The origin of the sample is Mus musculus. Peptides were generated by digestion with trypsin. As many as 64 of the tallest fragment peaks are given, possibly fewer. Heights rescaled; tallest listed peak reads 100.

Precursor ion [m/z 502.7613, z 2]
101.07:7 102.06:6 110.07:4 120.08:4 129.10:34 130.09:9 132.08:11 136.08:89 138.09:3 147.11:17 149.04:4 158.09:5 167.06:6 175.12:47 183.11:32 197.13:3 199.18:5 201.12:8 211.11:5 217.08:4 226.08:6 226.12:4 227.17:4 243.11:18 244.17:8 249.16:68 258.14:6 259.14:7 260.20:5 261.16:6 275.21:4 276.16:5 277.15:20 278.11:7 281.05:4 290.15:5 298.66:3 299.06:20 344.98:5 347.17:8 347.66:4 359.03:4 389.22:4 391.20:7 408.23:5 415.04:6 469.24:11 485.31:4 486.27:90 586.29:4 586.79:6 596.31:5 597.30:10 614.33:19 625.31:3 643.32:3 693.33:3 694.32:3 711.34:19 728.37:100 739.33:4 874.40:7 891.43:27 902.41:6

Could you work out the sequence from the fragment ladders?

For precursor m/z 502.7613 and charge 2+: neutral mass 1003.508 Da.

y ladder (C-terminus first), start = water + proton (19.018):
y1 175.12: +156.10 = R
y2 290.15: +115.03 = D
y3 389.22: +99.07 = V
y4 486.27: +97.05 = P
y5 614.33: +128.06 = Q
y6 728.37: +114.04 = N
y7 891.43: +163.06 = Y
What is left from the last y ion to MH+: 113.09 = L/I

The b ladder begins at 1.007 (a proton) and is read from the N-terminus:
b2 277.15: +276.14 = a gap, perhaps L/I + Y
b3 391.20: +114.05 = N

matched_peptide = LYNQPVDR; calculated_mass = 1003.509 Da. The masses do not tell L from I, so that choice is not read from the ladders.

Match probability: 99%
Labelled peaks: 728.37 is y6 | 486.27 is y4 | 136.08 is immonium Y | 249.16 is a2 | 175.12 is y1 | 891.43 is y7 | 277.15 is b2 | 711.34 is y6-NH3 | 614.33 is y5 | 243.11 is internal NQ | 469.24 is y4-NH3 | 597.30 is y5-NH3 | 874.40 is y7-NH3 | 278.11 is internal YN | 101.07 is immonium Q | 391.20 is b3 | 596.31 is y5-H2O | 158.09 is y1-NH3 | 290.15 is y2 | 389.22 is y3 | 226.12 is internal QP | 197.13 is internal PV | 298.66 is y5-H2O++